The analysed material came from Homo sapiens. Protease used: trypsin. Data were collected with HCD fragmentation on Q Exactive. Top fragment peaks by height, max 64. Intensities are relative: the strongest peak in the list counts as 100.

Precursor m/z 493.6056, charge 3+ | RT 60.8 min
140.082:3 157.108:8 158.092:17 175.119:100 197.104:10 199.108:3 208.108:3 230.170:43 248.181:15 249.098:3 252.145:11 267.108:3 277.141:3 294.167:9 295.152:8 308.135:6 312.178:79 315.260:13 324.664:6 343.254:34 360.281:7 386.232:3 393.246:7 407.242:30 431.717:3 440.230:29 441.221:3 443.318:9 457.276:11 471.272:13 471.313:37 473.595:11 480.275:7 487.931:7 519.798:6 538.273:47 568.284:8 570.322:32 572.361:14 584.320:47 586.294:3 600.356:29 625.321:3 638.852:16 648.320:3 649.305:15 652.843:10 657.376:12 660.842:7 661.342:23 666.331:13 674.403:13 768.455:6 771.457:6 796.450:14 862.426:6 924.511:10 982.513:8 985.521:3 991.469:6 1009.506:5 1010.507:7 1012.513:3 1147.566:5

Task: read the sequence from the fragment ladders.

The precursor sits at m/z 493.6056 with charge 3+, so the neutral mass is 1477.795 Da.

y ladder from the C-terminus, baseline water + proton = 19.018:
y1 175.119: +156.101 = R
y2 312.178: +137.059 = H
y3 441.221: +129.043 = E
y4 538.273: +97.052 = P
y5 666.331: +128.058 = Q
Between the last y ion and the whole peptide (MH+): 812.47 = residues left unassigned

b series, N-terminal end first, starting from the mass of a proton (1.007):
b1 343.254: +342.247 = L/I with the terminal +229.16
b2 471.313: +128.059 = Q
b3 600.356: +129.043 = E
b4 657.376: +57.020 = G

From b 657.376, y 666.331 and the neutral mass: 156.10 = R

For the matched peptide, [TMT6plex]-LQEGRQPEHR, the calculated mass is 1477.795 Da. Note that the steps do not separate L from I.

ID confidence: 99%
Fragment annotation:
* 175.119 = y1
* 312.178 = y2
* 441.221 = y3
* 538.273 = y4
* 666.331 = y5
* 440.230 = y7++
* 343.254 = b1
* 471.313 = b2
* 600.356 = b3
* 657.376 = b4
* 407.242 = b5++
* 471.272 = b6++
* 519.798 = b7++
* 584.320 = b8++
* 652.843 = b9++
* 157.108 = y1-H2O
* 158.092 = y1-NH3
* 294.167 = y2-H2O
* 295.152 = y2-NH3
* 648.320 = y5-H2O
* 649.305 = y5-NH3
* 324.664 = y5-H2O++
* 862.426 = y7-NH3
* 431.717 = y7-NH3++
* 991.469 = y8-NH3
* 796.450 = b5-NH3
* 924.511 = b6-NH3
* 315.260 = a1
* 443.318 = a2
* 572.361 = a3
* 487.931 = precursor-NH3+++
* 249.098 = int EH-H2O
* 267.108 = int EH
* 230.170 = whole tag